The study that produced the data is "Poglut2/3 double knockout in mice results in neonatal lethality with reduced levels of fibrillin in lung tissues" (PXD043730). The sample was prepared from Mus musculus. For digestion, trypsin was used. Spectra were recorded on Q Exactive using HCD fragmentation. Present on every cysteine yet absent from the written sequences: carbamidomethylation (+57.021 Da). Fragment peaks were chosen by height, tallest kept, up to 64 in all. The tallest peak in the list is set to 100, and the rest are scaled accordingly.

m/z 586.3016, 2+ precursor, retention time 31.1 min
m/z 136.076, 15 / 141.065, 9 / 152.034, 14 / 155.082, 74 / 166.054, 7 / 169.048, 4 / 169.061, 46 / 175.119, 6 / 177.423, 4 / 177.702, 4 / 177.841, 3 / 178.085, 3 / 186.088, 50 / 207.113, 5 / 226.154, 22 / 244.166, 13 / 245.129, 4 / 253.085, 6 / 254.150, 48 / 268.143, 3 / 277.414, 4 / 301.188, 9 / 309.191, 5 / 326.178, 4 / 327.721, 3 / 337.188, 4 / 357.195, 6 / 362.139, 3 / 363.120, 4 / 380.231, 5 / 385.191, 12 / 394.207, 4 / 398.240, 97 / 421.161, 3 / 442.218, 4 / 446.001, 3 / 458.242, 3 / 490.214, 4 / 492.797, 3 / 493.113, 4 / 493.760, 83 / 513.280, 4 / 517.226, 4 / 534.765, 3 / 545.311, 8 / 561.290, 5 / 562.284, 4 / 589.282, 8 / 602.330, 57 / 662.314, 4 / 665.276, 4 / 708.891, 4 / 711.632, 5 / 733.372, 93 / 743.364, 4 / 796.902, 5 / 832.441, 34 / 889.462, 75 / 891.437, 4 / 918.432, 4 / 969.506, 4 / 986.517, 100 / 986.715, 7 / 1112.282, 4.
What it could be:
1) GQPGVMGFPGPK (prob. 99%)
Modifications: none; Chemical formula: C53H82N14O14S; Calculated monoisotopic mass: 1170.5856 Da; Mass error: +2.6 ppm; Explained intensity: 80%; Bond coverage: 9 of 11; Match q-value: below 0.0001; Measured neutral mass: 1170.589 Da; Order taken from the database: G1-Q2, P11-K12
Assignments: 155.082: PG internal, 169.061: b2-NH3, 186.088: b2, 226.154: y2-H2O, 244.166: y2, 245.129: FP internal, 254.150: PGV internal, 301.188: y3, 380.231: y4-H2O, 385.191: PGVM internal, 398.240: y4, 493.760: y10++, 545.311: y5, 589.282: PGVMGF internal, 602.330: y6, 733.372: y7, 832.441: y8, 889.462: y9, 986.517: y10